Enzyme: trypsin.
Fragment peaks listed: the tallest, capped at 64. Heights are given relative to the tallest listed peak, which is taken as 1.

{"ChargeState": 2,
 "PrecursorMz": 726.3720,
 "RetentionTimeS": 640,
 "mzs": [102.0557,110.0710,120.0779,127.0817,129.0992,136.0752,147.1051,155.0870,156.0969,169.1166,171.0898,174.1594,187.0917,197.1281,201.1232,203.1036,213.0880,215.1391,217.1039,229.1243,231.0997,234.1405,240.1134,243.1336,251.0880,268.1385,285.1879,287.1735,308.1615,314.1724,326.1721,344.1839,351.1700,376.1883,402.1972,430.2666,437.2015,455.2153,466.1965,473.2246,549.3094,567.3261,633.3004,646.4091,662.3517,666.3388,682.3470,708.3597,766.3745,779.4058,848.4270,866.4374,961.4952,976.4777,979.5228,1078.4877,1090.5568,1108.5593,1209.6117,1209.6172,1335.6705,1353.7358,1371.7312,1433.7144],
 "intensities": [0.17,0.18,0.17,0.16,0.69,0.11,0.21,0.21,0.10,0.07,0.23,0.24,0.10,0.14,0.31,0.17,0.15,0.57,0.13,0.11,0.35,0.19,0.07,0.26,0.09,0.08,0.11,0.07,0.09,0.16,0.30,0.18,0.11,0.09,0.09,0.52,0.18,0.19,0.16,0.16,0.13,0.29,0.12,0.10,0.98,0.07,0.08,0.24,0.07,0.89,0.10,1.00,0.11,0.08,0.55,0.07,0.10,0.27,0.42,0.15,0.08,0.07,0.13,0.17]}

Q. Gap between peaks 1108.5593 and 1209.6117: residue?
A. Observed difference: 101.0524. Matching residue: threonine (T). Residue mass: 101.0477.

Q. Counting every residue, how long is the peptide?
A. Residue count: 13.

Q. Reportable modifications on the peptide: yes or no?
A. No, none.

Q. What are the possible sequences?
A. ELTELSPDHPVSK (secure, 99%)

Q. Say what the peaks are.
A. 430.2666 is y_4 | 567.3261 is y_5 | 682.3470 is y_6 | 779.4058 is y_7 | 866.4374 is y_8 | 979.5228 is y_9 | 1108.5593 is y_10 | 1209.6117 is y_11 | 243.1336 is b_2 | 344.1839 is b_3 | 473.2246 is b_4 | 549.3094 is y_5-H2O | 848.4270 is y_8-H2O | 1090.5568 is y_10-H2O | 326.1721 is b_3-H2O | 455.2153 is b_4-H2O | 102.0557 is a_1 | 215.1391 is a_2 | 197.1281 is PV internal | 201.1232 is LS internal | 203.1036 is TE-CO internal | 213.0880 is PD internal | 231.0997 is TE internal | 633.3004 is PDHPVS internal | 110.0710 is immonium H

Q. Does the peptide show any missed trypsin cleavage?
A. No missed sites.

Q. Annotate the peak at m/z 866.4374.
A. The peak at m/z 866.4374 is assigned to y_8, which represents the last 8 residues (SPDHPVSK), charge 1+.

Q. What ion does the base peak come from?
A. m/z 866.4374 is labelled y_8, which refers to the last 8 residues (SPDHPVSK), charge 1+.

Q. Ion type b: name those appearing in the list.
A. b2, b3 and b4.